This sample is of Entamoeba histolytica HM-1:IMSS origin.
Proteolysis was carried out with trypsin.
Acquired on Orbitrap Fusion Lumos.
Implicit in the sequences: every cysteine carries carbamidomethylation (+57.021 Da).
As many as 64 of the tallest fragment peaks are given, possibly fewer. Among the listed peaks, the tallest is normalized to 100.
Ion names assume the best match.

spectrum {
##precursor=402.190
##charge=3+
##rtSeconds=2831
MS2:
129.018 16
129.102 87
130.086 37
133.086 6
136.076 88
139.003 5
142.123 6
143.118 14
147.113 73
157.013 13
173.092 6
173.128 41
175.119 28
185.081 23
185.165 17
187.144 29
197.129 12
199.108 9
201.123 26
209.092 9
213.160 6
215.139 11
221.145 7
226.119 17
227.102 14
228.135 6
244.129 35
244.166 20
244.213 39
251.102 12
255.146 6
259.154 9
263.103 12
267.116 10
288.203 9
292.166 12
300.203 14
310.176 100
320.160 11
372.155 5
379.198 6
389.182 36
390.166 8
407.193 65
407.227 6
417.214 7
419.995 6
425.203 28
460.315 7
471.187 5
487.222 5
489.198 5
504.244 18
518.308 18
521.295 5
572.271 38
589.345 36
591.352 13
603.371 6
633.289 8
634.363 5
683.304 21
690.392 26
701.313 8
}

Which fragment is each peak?
129.10: y1-18
130.09: y1-17
136.08: imm(Y)
147.11: y1
226.12: b2-18
227.10: b2-17
244.13: b2
263.10: internal-FD
292.17: y2-18
310.18: y2
379.20: a3
389.18: b3-18
390.17: b3-17
407.19: b3
425.20: y3
487.22: b4-17
489.20: internal-PEFD
504.24: b4
572.27: y4
633.29: b5
683.30: y5-18
701.31: y5

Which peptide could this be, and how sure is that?
1. DKYPEFDYK - 0.99